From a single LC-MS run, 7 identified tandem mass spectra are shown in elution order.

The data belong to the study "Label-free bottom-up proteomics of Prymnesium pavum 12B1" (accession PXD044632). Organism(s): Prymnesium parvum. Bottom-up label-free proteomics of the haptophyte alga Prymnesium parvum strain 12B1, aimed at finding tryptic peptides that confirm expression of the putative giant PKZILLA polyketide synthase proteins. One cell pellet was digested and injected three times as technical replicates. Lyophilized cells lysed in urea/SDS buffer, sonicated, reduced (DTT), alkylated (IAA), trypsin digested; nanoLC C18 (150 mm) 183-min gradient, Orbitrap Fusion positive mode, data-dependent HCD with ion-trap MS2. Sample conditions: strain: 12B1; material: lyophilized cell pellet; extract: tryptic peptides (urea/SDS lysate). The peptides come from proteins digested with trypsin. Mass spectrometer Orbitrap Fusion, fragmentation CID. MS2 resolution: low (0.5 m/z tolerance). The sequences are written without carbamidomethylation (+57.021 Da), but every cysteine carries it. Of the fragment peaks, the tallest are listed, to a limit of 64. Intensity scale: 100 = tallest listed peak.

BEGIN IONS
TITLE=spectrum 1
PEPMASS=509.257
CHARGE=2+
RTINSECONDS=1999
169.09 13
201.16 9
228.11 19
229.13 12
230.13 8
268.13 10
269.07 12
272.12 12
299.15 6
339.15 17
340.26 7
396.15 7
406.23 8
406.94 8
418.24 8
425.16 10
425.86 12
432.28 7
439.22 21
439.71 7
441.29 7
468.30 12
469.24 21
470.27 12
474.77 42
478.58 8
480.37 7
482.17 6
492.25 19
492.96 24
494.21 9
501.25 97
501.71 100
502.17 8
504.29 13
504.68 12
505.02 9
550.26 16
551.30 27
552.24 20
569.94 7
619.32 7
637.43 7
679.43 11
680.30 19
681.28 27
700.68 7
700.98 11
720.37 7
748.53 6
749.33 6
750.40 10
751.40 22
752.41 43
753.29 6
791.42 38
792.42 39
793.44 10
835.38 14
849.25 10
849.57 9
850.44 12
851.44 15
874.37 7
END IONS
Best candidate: APVAEGGNFR (strong)
Monoisotopic mass: 1016.5039 Da
Intensity explained: 11%
Bond coverage: 4 of 9
Protein match: Histone deacetylase interacting domain-containing protein (AB1Y20_019359, A0AB34JSG0)
Annotation:
* 339.15 = b4
* 550.26 = y5
* 169.09 = b2
* 468.30 = b5
* 679.43 = y6
* 425.16 = y8²⁺
* 750.40 = y7
* 268.13 = b3
* 849.25 = y8
* 418.24 = y3-H2O

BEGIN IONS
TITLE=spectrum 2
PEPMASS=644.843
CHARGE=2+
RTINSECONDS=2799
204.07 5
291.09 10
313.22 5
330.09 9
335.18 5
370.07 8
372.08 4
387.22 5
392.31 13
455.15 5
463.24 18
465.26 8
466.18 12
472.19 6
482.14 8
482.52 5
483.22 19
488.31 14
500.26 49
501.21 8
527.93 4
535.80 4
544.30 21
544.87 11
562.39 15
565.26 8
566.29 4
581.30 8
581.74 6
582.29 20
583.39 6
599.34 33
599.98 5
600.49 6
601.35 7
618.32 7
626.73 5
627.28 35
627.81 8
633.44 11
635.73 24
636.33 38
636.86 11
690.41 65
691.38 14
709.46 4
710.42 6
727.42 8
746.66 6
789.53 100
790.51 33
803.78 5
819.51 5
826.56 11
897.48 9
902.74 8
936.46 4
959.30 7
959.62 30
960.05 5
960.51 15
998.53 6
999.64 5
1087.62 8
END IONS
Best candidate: SNQGIVGAVATSGK (very strong)
Monoisotopic mass: 1287.6783 Da
Intensity explained: 67%
Bond coverage: 12 of 13
Protein match: Vacuolar protein 8 (AB1Y20_008379, A0AB34ISZ0)
Annotation:
* 789.53 = y9
* 690.41 = y8
* 500.26 = b5
* 790.51 = y9 isotope
* 599.34 = b6
* 959.62 = y11
* 635.73 = prec-H2O²⁺
* 544.30 = y12²⁺ or y6-H2O
* 582.29 = b6-NH3
* 483.22 = b5-NH3
* 463.24 = y5
* 562.39 = y6
* 691.38 = y8 isotope
* 392.31 = y4
* 633.44 = y7
* 826.56 = b9
* 291.09 = y3
* 897.48 = b10
* 330.09 = b3
* 501.21 = b5 isotope
* 727.42 = b8
* 1087.62 = y12
* 581.30 = b6-H2O
* 601.35 = y13²⁺
* 583.39 = b6-NH3 isotope
* 998.53 = b11
* 710.42 = b8-NH3
* 313.22 = b3-NH3
* 387.22 = b4
* 204.07 = y2
* 999.64 = b11 isotope
* 709.46 = b8-H2O

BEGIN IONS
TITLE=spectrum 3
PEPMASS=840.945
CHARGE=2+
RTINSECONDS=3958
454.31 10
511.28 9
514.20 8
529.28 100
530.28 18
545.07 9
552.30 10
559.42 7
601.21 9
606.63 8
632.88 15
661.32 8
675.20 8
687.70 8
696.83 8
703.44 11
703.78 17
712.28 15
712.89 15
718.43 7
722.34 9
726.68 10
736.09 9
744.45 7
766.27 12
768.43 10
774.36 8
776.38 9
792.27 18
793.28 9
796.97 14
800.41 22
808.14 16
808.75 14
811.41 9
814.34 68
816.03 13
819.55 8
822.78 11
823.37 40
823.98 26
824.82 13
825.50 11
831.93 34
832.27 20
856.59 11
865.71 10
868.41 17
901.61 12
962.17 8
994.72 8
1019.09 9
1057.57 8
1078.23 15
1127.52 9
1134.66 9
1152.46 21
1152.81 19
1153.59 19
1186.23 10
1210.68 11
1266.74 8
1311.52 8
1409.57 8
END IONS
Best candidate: GLSPAQALQQSAPPSTK (strong)
Monoisotopic mass: 1679.8842 Da
Intensity explained: 22%
Bond coverage: 3 of 16
Protein match: Uncharacterized protein (AB1Y20_004540, A0AB34IWI0)
Annotation:
* 529.28 = y5
* 831.93 = prec-H2O²⁺
* 1152.46 = b12
* 530.28 = y5 isotope
* 1127.52 = y11
* 1134.66 = b12-H2O
* 511.28 = y5-H2O
* 994.72 = b10

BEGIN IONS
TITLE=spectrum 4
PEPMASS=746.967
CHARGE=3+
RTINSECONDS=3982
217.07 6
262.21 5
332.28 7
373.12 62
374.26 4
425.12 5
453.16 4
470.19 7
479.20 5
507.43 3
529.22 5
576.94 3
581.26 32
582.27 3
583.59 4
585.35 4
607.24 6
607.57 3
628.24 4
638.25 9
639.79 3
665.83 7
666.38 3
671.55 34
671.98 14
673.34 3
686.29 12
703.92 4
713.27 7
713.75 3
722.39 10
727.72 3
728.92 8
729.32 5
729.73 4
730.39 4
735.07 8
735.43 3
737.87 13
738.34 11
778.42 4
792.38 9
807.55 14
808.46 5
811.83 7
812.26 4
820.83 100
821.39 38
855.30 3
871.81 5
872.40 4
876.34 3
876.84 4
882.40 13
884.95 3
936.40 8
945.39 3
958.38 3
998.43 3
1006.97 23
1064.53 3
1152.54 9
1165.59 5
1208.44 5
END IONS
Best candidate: EPPFQGSAHCDMCDGAFGQK (very strong)
Monoisotopic mass: 2237.8929 Da
Intensity explained: 43%
Bond coverage: 11 of 19
Annotation:
* 820.83 = y15²⁺
* 671.55 = y18³⁺
* 581.26 = b5-H2O
* 1006.97 = y18²⁺
* 882.40 = y8
* 722.39 = y7
* 792.38 = y14²⁺
* 638.25 = b6-H2O
* 713.27 = y12²⁺
* 332.28 = y3
* 607.24 = y6
* 479.20 = y4
* 453.16 = b4-H2O
* 884.95 = y16²⁺
* 958.38 = y17²⁺

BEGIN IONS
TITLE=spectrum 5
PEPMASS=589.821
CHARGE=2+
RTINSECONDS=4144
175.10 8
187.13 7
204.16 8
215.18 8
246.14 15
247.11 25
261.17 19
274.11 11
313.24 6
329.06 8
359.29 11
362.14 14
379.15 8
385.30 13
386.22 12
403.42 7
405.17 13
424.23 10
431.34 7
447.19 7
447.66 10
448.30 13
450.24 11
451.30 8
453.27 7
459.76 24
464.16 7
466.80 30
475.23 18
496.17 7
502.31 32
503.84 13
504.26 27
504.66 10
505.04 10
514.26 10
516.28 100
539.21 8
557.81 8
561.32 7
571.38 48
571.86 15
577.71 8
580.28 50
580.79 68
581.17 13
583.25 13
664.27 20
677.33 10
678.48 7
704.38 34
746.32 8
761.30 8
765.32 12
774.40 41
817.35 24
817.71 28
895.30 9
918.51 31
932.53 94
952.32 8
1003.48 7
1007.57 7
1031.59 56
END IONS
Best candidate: LIHSGPVLDVE (very strong)
Monoisotopic mass: 1177.6343 Da
Intensity explained: 40%
Bond coverage: 6 of 10
Protein match: Intraflagellar transport protein 27 homolog (AB1Y20_015206, A0AB34K046)
Annotation:
* 516.28 = b10²⁺
* 932.53 = b9
* 580.79 = prec-H2O²⁺
* 1031.59 = b10
* 704.38 = b7
* 466.80 = b9²⁺
* 247.11 = y2
* 817.35 = b8
* 475.23 = y4
* 362.14 = y3
* 952.32 = y9
* 451.30 = b4

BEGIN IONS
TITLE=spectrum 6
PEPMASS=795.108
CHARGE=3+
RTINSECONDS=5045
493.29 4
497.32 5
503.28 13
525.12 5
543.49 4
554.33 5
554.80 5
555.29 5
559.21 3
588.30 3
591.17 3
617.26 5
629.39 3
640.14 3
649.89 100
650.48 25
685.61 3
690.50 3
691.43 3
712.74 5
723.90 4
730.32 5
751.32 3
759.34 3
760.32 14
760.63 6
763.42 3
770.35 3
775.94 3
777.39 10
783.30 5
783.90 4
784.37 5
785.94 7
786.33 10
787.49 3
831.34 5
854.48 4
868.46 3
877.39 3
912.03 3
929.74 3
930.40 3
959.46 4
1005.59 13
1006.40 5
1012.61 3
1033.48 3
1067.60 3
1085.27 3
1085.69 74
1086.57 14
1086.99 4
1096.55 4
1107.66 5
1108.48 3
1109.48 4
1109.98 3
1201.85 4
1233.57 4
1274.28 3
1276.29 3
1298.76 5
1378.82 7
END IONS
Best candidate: SLTTSASKPLVPPVPNTAQVTFK (strong)
Monoisotopic mass: 2382.3159 Da
Intensity explained: 56%
Bond coverage: 4 of 22
Protein match: Fibronectin type-III domain-containing protein (AB1Y20_019659, A0AB34JV90)
Annotation:
* 649.89 = y12²⁺
* 1085.69 = b11
* 1086.57 = b11 isotope
* 760.32 = y22-H2O³⁺
* 503.28 = y9²⁺
* 1005.59 = y9
* 777.39 = y7-NH3
* 786.33 = b16-H2O²⁺
* 1378.82 = b14
* 1006.40 = y9 isotope
* 1298.76 = y12
* 1201.85 = y11
* 912.03 = y17²⁺

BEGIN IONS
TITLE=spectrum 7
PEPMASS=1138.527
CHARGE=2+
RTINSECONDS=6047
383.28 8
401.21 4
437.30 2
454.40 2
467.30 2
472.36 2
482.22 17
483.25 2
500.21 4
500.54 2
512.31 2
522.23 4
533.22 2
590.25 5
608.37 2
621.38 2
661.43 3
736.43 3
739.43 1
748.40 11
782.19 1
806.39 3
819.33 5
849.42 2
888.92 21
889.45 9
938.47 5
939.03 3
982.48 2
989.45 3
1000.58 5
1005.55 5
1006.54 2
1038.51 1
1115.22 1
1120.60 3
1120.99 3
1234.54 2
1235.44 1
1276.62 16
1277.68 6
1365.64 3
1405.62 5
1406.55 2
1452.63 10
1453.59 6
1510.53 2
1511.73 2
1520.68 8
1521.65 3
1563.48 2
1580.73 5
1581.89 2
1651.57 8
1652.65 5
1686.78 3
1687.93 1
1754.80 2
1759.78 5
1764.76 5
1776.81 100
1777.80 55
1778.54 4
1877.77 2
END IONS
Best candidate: AGGNVLLMDEPTNDLDVDTMR (strong)
Monoisotopic mass: 2275.0460 Da
Intensity explained: 22%
Bond coverage: 11 of 20
Protein match: ABC transporter domain-containing protein (AB1Y20_018823, A0AB34JPB3)
Annotation:
* 1276.62 = y11
* 1651.57 = y14
* 1520.68 = y13
* 1277.68 = y11 isotope
* 1000.58 = b10
* 1405.62 = y12
* 1652.65 = y14 isotope
* 1764.76 = y15
* 590.25 = y10²⁺
* 522.23 = y4
* 1521.65 = y13 isotope
* 736.43 = y6
* 1406.55 = y12 isotope
* 1877.77 = y16
* 982.48 = b10-H2O
* 1754.80 = b17
* 608.37 = b7-NH3
* 621.38 = y5
* 512.31 = b6
* 849.42 = y7
* 739.43 = b8-NH3